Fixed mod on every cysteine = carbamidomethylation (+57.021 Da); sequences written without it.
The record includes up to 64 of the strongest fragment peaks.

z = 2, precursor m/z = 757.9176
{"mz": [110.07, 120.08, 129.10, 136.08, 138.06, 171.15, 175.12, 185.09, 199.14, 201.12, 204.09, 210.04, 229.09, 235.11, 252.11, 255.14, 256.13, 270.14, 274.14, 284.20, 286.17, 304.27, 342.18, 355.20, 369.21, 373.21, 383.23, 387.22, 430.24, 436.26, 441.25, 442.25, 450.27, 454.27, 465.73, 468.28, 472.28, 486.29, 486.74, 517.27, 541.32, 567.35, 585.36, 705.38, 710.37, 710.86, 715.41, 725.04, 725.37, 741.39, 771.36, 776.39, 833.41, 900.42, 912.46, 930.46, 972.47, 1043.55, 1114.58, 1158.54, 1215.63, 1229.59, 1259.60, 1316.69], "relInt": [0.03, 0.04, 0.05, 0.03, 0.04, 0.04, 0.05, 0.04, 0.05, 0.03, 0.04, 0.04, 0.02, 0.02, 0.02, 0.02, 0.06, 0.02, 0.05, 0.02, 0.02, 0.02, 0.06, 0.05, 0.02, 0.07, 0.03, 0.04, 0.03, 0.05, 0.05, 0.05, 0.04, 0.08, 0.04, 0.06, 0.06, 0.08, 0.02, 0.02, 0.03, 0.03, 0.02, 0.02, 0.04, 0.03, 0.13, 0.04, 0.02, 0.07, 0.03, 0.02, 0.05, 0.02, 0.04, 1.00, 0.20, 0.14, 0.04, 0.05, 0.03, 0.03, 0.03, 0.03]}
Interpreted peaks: y10 at 930.46, y11 at 1043.55, b5-H2O at 454.27, int(VTTA) at 373.21, int(SPA) at 256.13, b5 at 472.28, y9 at 833.41, y1 at 175.12, b2 at 199.14, int(TTA) at 274.14, int(TTAL) at 387.22, y10^2 at 465.73, y12 at 1114.58, a2 at 171.15, y10-H2O at 912.46, int(SP) at 185.09, y14 at 1316.69, y4 at 430.24, y13 at 1215.63, b4-H2O at 383.23, int(VT) at 201.12, b6-H2O at 567.35, y8 at 776.39, b6 at 585.36, y5 at 517.27, int(TAL) at 286.17
Top hit: VVTTALPGGTTSPASR [0.99]
Share of listed intensity explained: 56% | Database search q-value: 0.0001 | Protein: ENTH domain-containing protein (TGGT1_301410, S7VVX2) | Location: 258-273 | Taxon: Toxoplasma gondii | Observed mass: 1513.821 Da

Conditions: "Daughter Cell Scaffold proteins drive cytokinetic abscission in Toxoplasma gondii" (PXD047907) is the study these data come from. Sample from Toxoplasma gondii GT1. The study characterises Daughter Cell Scaffold proteins (DCS1, DCS2, PP2A-B2/DCS3) needed for cytokinetic abscission in Toxoplasma gondii tachyzoites. HA-tagged auxin-degradable strains and the parental Tir1 strain were used in anti-HA co-immunoprecipitations, with input and bound fractions analysed by mass spectrometry to find interacting partners. The sample: material: tachyzoites. The digest was prepared with trypsin. Instrument: Q Exactive.